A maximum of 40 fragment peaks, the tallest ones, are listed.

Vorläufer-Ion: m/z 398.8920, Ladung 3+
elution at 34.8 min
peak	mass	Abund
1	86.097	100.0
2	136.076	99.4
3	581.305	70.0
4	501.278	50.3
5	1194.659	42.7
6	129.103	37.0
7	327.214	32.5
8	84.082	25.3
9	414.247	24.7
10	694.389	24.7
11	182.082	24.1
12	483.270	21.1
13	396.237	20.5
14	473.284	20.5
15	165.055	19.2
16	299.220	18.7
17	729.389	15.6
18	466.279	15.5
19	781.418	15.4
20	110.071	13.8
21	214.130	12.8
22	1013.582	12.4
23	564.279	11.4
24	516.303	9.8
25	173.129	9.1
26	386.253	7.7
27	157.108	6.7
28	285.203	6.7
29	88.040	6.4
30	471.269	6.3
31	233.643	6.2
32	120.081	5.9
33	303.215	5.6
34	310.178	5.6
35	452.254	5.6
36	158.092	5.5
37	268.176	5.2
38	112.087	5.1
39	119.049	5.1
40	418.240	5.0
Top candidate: RGLSSLDRKY
Conf.: 99%
Mods: none | Explained intensity: 83% | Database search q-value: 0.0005 | Residues the ladder does not order: R1-G2
Matched peaks: immonium L/I = 86.097 | immonium Y = 136.076 | y4 = 581.305 | b5 = 501.278 | parent = 1194.659 | b3 = 327.214 | immonium K-NH3 = 84.082 | b4 = 414.247 | y5 = 694.389 | y1 = 182.082 | b5-H2O = 483.270 | b4-H2O = 396.237 | a5 = 473.284 | a3 = 299.220 | b7 = 729.389 | y3 = 466.279 | y6 = 781.418 | b2 = 214.130 | b9 = 1013.582 | y4-NH3 = 564.279 | a4 = 386.253 | internal-RK = 285.203 | immonium D = 88.040 | y3 2+ = 233.643 | y2 = 310.178 | immonium R-NH3 = 112.087

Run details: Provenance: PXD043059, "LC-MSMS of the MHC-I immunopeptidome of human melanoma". Organism of origin: Homo sapiens. The sample: extract: MHC class I immunoprecipitated peptides. No digest: the peptides were measured without adding a protease. Source instrument: orbitrap.